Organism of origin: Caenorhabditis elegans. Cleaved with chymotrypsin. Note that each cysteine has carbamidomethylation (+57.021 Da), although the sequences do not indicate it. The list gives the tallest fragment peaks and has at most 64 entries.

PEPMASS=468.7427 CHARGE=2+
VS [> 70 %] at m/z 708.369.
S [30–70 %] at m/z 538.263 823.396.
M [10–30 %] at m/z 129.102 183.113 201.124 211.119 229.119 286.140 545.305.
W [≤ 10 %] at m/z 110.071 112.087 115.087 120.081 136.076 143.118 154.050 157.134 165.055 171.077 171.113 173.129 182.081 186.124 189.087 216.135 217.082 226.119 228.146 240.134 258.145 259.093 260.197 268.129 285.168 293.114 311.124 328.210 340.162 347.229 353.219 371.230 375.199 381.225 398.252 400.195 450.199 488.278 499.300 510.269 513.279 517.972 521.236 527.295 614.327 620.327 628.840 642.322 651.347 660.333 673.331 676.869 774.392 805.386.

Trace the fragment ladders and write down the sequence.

Precursor at m/z 468.7427 and 2+, hence neutral mass 935.471 Da.

Beginning at water plus a proton (19.018), read the y ions from the C-terminus:
y1 182.081: +163.063 = Y
y2 311.124: +129.043 = E
y4 538.263: +227.139 = possibly A + R, or L/I + N, or Q + V (order not shown)
y5 651.347: +113.084 = L/I
y6 708.369: +57.022 = G
y7 823.396: +115.027 = D
Whole peptide (MH+) minus the last y ion: 113.08 = L/I

b series read N-terminus first; origin at a proton (1.007):
b2 229.119: +228.112 = possibly D + L/I, or E + V, or M + P (order not shown)
b3 286.140: +57.021 = G

That gives LDGL{227.139}EY; these steps do not settle the rest. Each L may be isoleucine.

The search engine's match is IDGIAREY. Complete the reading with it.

227.139 = AR (calculated 227.138)
The whole peptide comes to 935.471 Da, against 935.471 measured.

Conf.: 0.99
Annotated peaks: y1 (182.08); y2 (311.12); y4 (538.26); y5 (651.35); y6 (708.37); y7 (823.40); b2 (229.12); b3 (286.14); y2-H2O (293.11); y3-NH3 (450.20); y4-NH3 (521.24); y7-H2O (805.39); b3-H2O (268.13); a2 (201.12); a3 (258.15); internal-GI-CO (143.12); internal-GI (171.11); internal-AR (228.15); internal-GIAR (398.25); imm. R-NH3 (112.09); imm. Y (136.08)